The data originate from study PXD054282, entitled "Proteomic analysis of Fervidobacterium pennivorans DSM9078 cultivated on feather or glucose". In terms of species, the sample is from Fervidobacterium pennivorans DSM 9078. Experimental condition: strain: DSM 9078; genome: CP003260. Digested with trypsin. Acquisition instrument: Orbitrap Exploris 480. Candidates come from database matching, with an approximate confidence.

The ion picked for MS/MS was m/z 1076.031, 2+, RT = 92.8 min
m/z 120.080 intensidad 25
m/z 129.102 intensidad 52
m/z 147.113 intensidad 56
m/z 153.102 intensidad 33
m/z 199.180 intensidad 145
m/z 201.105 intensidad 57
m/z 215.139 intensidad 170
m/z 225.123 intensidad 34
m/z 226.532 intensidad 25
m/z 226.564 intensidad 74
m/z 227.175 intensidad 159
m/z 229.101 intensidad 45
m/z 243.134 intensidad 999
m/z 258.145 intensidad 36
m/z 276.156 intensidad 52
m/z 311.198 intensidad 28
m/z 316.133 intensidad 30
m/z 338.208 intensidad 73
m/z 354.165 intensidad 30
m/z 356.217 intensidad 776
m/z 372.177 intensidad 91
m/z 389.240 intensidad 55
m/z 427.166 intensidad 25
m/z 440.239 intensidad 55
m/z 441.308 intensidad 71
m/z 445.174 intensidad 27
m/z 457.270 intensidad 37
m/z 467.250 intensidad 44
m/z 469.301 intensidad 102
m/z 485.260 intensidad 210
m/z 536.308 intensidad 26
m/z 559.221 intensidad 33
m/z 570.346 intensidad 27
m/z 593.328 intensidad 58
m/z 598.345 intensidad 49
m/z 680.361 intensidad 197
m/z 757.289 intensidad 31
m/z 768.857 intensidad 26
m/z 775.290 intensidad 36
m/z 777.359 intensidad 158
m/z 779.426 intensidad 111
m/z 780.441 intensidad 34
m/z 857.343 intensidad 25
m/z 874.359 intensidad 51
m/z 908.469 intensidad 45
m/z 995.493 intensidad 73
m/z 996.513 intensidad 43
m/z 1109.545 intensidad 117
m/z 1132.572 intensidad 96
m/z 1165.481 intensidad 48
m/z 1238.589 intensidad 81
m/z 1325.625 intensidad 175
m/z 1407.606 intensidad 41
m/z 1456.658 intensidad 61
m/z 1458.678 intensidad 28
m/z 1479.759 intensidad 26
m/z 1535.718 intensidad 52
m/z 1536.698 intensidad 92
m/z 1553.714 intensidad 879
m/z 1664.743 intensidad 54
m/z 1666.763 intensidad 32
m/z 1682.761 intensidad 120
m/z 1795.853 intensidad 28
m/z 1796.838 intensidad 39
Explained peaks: 243.134 (b2), 1553.714 (y14), 356.217 (b3), 485.260 (int. ELLE), 680.361 (y6), 1325.625 (y12), 215.139 (a2), 227.175 (int. LL), 777.359 (y14++), 199.180 (int. LL-CO), 1682.761 (y15), 1109.545 (y10), 779.426 (y7), 469.301 (b4), 1536.698 (y14-NH3), 1238.589 (y11), 338.208 (b3-H2O), 995.493 (y9), 441.308 (a4), 1456.658 (y13), 593.328 (y5), 201.105 (int. PM-CO), 147.113 (y1), 389.240 (y3), 1664.743 (y15-H2O), 129.102 (y1-H2O), 1535.718 (y14-H2O), 276.156 (y2), 598.345 (b5), 908.469 (y8), 229.101 (int. PM), 258.145 (y2-H2O), 225.123 (b2-H2O), 559.221 (int. PMSEN), 316.133 (int. PMS), 1795.853 (y16), 570.346 (a5), 445.174 (int. EPMS), 536.308 (y4), 120.080 (imm(F))
Putative peptide: IELLEPMSENSEVSGFLEK
Probability correct: 99%
Modified residues: none; Molecular formula: C94H151N21O34S; Calculated mass: 2150.0453 Da; Share of listed intensity explained: 85%; Bonds covered: 17 of 18; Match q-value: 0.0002; Source protein: Methylmalonyl-CoA epimerase (Ferpe_1627, H9UDU3); Taxon: Fervidobacterium pennivorans; Neutral mass: 2150.047 Da; Residues the ladder does not order: I1-E2